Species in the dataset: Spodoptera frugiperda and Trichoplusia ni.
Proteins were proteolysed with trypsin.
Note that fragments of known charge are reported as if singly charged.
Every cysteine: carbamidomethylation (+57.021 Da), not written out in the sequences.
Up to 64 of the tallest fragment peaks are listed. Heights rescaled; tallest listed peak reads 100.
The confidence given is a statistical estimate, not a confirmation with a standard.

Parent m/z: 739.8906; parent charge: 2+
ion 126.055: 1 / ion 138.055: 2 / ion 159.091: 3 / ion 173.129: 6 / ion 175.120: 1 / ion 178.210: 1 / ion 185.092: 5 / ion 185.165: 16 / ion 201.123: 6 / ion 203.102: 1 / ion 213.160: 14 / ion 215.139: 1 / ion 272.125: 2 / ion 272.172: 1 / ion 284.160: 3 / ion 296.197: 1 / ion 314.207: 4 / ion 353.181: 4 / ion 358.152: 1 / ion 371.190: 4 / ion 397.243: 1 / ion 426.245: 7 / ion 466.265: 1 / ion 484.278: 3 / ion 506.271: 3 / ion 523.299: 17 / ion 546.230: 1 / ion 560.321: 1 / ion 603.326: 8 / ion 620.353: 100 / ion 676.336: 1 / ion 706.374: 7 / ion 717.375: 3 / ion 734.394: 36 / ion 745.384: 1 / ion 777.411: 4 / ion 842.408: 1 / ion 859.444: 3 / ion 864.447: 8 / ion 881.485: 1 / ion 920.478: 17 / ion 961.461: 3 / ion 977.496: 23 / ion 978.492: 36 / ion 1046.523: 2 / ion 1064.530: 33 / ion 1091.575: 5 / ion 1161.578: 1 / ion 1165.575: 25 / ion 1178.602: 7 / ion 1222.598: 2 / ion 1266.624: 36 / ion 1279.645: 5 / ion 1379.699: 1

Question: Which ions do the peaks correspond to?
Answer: 175.12 y1+, 272.17 y2+, 426.25 y4+, 523.30 y5+, 620.35 y6+, 734.39 y7+, 920.48 y8+, 977.50 y9+, 1064.53 y10+, 1165.58 y11+, 1266.62 y12+, 1379.70 y13+, 213.16 b2+, 314.21 b3+, 745.38 b7+, 506.27 y5-NH3+, 603.33 y6-NH3+, 717.38 y7-NH3+, 1046.52 y10-H2O+, 296.20 b3-H2O+, 397.24 b4-H2O+, 484.28 b5-H2O+, 842.41 b8-NH3+, 185.17 a2+, 185.09 int TT-H2O, 203.10 int TT, 215.14 int LT, 358.15 int GWN, 159.09 imm. W

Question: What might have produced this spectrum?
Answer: VLTTSGWNPPPGPR
Certainty: 99%
Lower-ranked matches: none found

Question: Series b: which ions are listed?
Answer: b2, b3 and b7.